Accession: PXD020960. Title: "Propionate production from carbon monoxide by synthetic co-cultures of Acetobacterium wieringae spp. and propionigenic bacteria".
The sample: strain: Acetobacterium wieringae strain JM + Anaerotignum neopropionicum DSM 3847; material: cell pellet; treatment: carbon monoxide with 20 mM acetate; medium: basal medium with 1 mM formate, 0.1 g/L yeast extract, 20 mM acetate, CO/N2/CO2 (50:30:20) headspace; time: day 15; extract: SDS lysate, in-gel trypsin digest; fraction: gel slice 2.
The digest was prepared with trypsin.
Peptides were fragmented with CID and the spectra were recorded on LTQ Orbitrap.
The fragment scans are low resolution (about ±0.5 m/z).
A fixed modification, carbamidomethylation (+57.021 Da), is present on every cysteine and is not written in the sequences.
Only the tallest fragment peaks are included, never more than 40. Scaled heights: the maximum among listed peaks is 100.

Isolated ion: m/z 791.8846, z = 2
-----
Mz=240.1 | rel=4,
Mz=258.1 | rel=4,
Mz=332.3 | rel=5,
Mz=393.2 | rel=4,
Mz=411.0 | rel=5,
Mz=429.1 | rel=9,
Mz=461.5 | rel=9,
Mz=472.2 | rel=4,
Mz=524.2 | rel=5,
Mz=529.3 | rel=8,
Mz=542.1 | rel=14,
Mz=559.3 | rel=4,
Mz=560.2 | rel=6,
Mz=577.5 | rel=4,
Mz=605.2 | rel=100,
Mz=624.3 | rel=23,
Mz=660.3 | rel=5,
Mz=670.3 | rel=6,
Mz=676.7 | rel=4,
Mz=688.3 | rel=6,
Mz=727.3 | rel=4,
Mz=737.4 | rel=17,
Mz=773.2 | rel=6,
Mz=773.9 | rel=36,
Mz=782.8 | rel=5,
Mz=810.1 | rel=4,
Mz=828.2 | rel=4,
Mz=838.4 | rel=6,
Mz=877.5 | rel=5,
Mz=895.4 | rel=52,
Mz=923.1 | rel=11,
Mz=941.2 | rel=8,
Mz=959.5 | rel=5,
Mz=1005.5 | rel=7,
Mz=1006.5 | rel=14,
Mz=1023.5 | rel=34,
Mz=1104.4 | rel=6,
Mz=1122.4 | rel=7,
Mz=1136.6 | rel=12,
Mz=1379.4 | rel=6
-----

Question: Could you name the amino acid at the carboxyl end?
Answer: K = lysine.

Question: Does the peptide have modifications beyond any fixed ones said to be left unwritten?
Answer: Nope.

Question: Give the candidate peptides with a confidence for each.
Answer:
1) ETSEIQGTLYEQGK (confidence 99%)

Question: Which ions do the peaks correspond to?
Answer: 332.3: y3, 461.5: y4, 624.3: y5, 737.4: y6, 838.4: y7, 895.4: y8, 1023.5: y9, 1136.6: y10, 560.2: b5, 688.3: b6, 959.5: b9, 1122.4: b10, 877.5: y8-H2O, 1005.5: y9-H2O, 1006.5: y9-NH3, 429.1: b4-H2O, 542.1: b5-H2O, 670.3: b6-H2O, 1104.4: b10-H2O, 660.3: a6, 782.8: precursor-H2O^2

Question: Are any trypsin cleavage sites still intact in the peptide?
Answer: No.